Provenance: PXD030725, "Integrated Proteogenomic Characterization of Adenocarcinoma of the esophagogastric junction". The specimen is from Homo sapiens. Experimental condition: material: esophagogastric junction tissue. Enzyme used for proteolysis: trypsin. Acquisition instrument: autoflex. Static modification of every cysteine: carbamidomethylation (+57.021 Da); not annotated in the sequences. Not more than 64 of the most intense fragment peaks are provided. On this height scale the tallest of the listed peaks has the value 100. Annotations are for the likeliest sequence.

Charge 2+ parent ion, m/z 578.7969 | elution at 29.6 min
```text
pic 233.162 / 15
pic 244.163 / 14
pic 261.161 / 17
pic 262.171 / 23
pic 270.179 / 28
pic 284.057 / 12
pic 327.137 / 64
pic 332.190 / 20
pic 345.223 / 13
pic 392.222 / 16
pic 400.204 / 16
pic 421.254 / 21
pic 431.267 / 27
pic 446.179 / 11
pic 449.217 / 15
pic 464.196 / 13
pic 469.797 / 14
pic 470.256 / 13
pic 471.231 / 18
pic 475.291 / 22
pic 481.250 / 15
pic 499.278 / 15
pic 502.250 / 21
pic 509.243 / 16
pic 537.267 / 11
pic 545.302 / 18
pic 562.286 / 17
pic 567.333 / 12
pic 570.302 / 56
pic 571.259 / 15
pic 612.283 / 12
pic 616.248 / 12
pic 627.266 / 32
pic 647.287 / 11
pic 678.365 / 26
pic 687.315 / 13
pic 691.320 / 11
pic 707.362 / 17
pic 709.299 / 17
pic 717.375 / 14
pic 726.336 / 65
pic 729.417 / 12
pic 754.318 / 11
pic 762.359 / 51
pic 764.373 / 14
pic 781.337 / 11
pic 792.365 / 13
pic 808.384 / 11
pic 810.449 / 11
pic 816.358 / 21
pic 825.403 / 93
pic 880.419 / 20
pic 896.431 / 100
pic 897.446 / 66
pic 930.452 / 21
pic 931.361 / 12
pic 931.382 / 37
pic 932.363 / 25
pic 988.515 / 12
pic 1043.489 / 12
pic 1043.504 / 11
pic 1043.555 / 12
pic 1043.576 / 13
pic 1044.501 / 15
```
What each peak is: 327.14 (y3 +HGN), 464.20 (y4 +H), 627.27 (y5 +Y), 726.34 (y6 +V), 825.40 (y7 +V), 896.43 (y8 +A), 1043.50 (y9 +F), 261.16 (b2 +LF), 431.27 (b4 +AV), 709.30 (y6-NH3), 808.38 (y7-NH3), 233.16 (a2)
Candidate: LFAVVYHHGN
Probability: 0.99
Chemical formula: C55H77N15O13; Calculated mass: 1155.5825 Da; Mass error: -2.8 ppm; Explained intensity: 33%; Cleavages seen: 7 of 9; Source protein: Ubiquitin carboxyl-terminal hydrolase 10 (USP10, Q14694); Protein's organism: Homo sapiens; Precursor neutral mass: 1155.579 Da; Specificity: one end was not made by the enzyme